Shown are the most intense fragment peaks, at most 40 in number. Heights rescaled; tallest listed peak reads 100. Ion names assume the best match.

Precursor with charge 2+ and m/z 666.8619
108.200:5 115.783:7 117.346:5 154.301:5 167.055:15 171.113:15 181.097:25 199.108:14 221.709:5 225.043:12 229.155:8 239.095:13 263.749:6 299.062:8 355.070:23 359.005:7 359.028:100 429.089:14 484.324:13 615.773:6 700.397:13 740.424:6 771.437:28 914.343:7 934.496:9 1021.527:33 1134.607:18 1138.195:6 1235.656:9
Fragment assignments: {"484.324": "y4+", "700.397": "y6+", "771.437": "y7+", "934.496": "y8+", "1021.527": "y9+", "1134.607": "y10+", "1235.656": "y11+", "199.108": "b2+", "181.097": "b2-H2O+", "171.113": "a2+"}
First choice: PTLSYASELPVR
Confidence: secure, 99%
Molecular formula: C60H97N15O19; Monoisotopic mass: 1331.7085 Da; Error: +0.5 ppm; Bond coverage: 7 of 11; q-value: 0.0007; Species: Candidatus Nitrosocaldus; Cleavage: one end was not made by the enzyme

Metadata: Material from Candidatus Nitrosocaldus cavascurensis was analysed. Sample conditions: material: cell membrane fraction; medium: freshwater medium with 1 mM ammonium chloride and 1 mM pyruvate; setting: bioreactor batch culture at 68 °C, pH 7.0; extract: n-dodecyl-beta-D-maltoside solubilized membrane proteins, blue-native PAGE gel bands. The protein sample was treated with trypsin for digestion. Acquisition was done on Q Exactive HF. The software merged each recognised isotope cluster into one peak at charge 1.